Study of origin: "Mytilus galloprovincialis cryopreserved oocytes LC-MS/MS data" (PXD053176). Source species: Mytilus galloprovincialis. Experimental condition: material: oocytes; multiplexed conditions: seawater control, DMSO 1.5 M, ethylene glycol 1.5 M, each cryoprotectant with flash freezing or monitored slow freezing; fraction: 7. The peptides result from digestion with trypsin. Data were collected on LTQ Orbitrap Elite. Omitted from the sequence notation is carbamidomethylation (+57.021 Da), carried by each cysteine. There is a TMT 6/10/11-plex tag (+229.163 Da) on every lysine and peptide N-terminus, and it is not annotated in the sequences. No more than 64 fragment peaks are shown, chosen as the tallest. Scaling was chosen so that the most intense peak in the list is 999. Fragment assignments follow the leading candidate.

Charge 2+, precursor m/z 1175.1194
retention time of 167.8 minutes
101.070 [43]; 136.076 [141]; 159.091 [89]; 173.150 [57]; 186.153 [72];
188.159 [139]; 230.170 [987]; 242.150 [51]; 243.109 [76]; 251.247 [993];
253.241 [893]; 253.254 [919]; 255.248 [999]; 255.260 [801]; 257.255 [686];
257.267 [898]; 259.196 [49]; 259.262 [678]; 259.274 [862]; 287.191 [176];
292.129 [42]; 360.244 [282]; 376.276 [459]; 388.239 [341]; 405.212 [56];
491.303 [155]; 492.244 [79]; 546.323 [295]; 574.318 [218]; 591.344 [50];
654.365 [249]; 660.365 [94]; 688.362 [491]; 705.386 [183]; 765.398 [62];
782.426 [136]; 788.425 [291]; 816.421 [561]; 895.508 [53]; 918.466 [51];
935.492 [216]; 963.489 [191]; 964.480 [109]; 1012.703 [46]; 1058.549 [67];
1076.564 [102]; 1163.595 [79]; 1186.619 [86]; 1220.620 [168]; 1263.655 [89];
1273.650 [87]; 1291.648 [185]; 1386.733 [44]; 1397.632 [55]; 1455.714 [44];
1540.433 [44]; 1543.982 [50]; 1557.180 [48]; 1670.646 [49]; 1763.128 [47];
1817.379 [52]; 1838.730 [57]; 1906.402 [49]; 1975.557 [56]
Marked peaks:
- y1+ +K, 376.276
- y2+ +D, 491.303
- y3+ +Y, 654.365
- y4+ +Q, 782.426
- y5+ +L, 895.508
- y8+ +GAY, 1186.619
- y9+ +S, 1273.650
- y10+ +L, 1386.733
- b1+ +G, 287.191
- b2+ +T, 388.239
- b3+ +W, 574.318
- b4+ +N, 688.362
- b5+ +Q, 816.421
- b6+ +F, 963.489
- b7+ +L, 1076.564
- b8+ +S, 1163.595
- b9+ +G, 1220.620
- b10+ +A, 1291.648
- y4-NH3+, 765.398
- b7-H2O+, 1058.549
- a1+, 259.196
- a2+, 360.244
- a3+, 546.323
- a4+, 660.365
- a5+, 788.425
- a6+, 935.492
- internal GAY, 292.129
- internal YLQ, 405.212
- Imm-Q, 101.070
- Imm-Y, 136.076
- Imm-W, 159.091
- whole tag, 230.170
Best hit: GTWNQFLSGAYLQYDK
Estimated confidence: 99%
Modified residues: only the fixed ones
Molecular formula: C104[13C]8H163N23[15N]2O30
Precursor error: +1.5 ppm
Cleavages seen: 15 of 15
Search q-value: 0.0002
Stretches of unproven order: none